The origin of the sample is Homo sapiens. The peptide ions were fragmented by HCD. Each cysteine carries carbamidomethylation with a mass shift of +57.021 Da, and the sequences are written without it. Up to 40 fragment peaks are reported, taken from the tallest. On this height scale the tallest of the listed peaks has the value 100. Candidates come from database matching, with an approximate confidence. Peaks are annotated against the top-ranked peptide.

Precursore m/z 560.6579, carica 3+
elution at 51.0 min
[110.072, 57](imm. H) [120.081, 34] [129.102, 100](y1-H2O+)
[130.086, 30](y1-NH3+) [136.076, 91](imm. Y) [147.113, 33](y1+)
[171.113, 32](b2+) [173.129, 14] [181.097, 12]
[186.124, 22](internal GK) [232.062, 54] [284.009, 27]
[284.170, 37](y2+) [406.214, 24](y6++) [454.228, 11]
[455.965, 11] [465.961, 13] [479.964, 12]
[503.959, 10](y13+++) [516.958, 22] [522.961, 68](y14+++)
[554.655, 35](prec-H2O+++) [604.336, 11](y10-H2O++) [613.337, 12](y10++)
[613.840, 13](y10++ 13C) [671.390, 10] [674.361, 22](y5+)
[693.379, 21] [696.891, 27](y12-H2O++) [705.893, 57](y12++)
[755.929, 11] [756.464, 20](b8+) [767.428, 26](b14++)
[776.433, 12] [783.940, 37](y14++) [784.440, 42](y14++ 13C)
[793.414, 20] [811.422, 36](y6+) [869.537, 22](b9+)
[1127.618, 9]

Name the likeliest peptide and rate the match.
IGVGKTSLLHQYVHK [0.99]